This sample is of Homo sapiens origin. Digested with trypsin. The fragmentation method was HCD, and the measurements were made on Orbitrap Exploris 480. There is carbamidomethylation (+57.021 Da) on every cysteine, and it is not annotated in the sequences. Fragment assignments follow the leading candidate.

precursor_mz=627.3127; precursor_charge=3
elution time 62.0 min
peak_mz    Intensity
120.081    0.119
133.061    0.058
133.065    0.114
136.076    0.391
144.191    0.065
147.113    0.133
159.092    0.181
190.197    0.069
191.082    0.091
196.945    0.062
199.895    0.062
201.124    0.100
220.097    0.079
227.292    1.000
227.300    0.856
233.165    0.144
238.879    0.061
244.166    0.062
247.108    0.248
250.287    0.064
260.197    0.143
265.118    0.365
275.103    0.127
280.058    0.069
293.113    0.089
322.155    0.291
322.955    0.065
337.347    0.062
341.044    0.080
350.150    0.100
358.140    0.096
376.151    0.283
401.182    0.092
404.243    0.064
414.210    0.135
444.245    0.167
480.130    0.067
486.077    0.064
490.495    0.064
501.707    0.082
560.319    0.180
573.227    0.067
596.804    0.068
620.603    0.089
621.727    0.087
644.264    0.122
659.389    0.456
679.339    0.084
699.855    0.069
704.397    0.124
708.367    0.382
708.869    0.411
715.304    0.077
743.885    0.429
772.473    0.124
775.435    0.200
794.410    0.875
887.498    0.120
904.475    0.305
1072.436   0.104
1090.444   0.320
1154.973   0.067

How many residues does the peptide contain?
Peptide length = 16 residues.

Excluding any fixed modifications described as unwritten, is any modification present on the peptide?
Modifications to report: none.

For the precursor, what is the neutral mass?
Using (m/z − 1.00728) × 3, the mass is 1878.916 Da.

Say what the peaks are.
imm Y 136.076 | y1 147.113 | imm W 159.092 | y2 260.197 | a2 265.118 | b2-18 275.103 | b2 293.113 | b3-18 376.151 | int AGRE 414.210 | y4 560.319 | y5 659.389 | y12-17(2+) 699.855 | y12(2+) 708.367 | y12(2+) M+1 708.869 | y13(2+) 743.885 | y6 772.473 | y14(2+) 794.410 | y7 887.498 | b10-18 1090.444

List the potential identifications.
EYTAGREADDIVNWLK - confident

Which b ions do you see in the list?
b2.